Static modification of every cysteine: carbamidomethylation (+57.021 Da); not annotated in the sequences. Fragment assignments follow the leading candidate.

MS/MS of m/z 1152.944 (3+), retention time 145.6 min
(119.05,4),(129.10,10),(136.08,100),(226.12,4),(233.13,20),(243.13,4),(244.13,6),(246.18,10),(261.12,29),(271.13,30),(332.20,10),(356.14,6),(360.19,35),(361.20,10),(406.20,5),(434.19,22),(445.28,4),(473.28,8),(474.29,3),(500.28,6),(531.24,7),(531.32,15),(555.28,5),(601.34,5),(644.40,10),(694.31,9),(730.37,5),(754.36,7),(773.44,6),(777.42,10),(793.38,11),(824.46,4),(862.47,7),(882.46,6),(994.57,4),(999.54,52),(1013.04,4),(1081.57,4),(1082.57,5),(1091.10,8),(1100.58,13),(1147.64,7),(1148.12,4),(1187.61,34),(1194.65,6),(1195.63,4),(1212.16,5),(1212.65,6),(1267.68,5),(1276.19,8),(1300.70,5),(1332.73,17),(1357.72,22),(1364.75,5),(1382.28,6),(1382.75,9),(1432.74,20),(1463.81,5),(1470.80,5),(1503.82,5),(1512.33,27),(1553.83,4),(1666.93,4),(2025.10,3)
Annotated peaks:
mz,ion
246.18,y2 +KV
361.20,y3 +D
474.29,y4 +L
531.32,y5 +G
644.40,y6 +L
773.44,y7 +E
999.54,y9 +PE
500.28,y9^2+
1100.58,y10 +T
1187.61,y11 +S
1300.70,y12 +I
1357.72,y13 +G
1470.80,y14 +L
2025.10,y19
1013.04,y19^2+
1091.10,y20^2+ +R
1147.64,y21^2+ +L
1212.16,y22^2+ +E
1276.19,y23^2+ +Q
1332.73,y24^2+ +I
1382.28,y25^2+ +V
1463.81,y26^2+ +Y
1512.33,y27^2+ +P
271.13,b2 +[+27.9949]-EI
434.19,b3 +Y
531.24,b4 +P
694.31,b5 +Y
793.38,b6 +V
1432.74,b11
1082.57,y10-H2O
1267.68,y23-NH3^2+
1503.82,y27-NH3^2+
243.13,a2
406.20,a3
233.13,internal YP-CO
244.13,internal DK
261.12,internal YP
356.14,internal PEE
360.19,internal PYV
473.28,internal PYVI
555.28,internal PTLNE
601.34,internal PYVIQ
730.37,internal PYVIQE
136.08,Y immonium
What it could be:
#1 [+27.9949]-EIYPYVIQELRPTLNELGISTPEELGLDKV - 0.90
Modifications: formylation on the N-terminus
Chemical formula: C157H250N36O51
Matched intensity: 84%
Bonds covered: 22 of 29
Protein's organism: Mus musculus
Residues the ladder does not order: E1-I2, P12-E16, P22-E23, K29-V30

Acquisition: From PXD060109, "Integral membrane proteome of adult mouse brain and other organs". The sample analysed here came from Mus musculus. Experimental condition: genotype: wild type; material: skeletal muscle; extract: integral membrane fraction (carbonate-extracted); time: adult. Enzyme: trypsin.